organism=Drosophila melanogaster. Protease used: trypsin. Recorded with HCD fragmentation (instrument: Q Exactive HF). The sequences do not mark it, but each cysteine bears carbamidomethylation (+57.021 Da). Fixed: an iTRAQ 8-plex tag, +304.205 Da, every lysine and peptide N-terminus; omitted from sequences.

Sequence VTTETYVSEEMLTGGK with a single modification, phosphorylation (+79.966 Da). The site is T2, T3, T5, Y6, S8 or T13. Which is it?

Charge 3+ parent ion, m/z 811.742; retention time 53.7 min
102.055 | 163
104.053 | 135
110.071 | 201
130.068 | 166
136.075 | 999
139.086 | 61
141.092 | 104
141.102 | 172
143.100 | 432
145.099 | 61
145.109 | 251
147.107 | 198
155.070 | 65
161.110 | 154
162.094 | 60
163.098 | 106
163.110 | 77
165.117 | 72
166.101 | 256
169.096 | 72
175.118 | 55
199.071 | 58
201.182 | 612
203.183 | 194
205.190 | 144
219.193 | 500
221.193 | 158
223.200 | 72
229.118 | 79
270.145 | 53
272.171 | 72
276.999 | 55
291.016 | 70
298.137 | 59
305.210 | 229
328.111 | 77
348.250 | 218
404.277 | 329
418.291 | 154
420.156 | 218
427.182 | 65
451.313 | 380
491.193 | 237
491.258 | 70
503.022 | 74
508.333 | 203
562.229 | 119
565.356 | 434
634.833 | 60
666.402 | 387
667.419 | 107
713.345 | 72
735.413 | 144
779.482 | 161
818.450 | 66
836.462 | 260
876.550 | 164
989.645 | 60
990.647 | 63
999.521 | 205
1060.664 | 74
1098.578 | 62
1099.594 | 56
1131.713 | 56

Ion(s) b6 at 999.521 and b7 at 1098.578: match for S8, no match for Y6. On the basis of b5 at 836.462, b6 at 999.521 and b7 at 1098.578, the site that fits is S8, not T5. The assignment to S8 agrees with b4 at 735.413, b5 at 836.462 and b6 at 999.521, while the assignment to T3 does not. The modification is on S8: VTTETYVS(+79.97)EEMLTGGK.

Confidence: 98%
Peak labels: 102.055: immonium E, 104.053: immonium M, 136.075: immonium Y, 305.210: tag ion, 404.277: b1, 451.313: y1, 508.333: y2, 565.356: y3, 666.402: y4, 735.413: b4, 779.482: y5, 818.450: b5-H2O, 836.462: b5, 999.521: b6, 1098.578: b7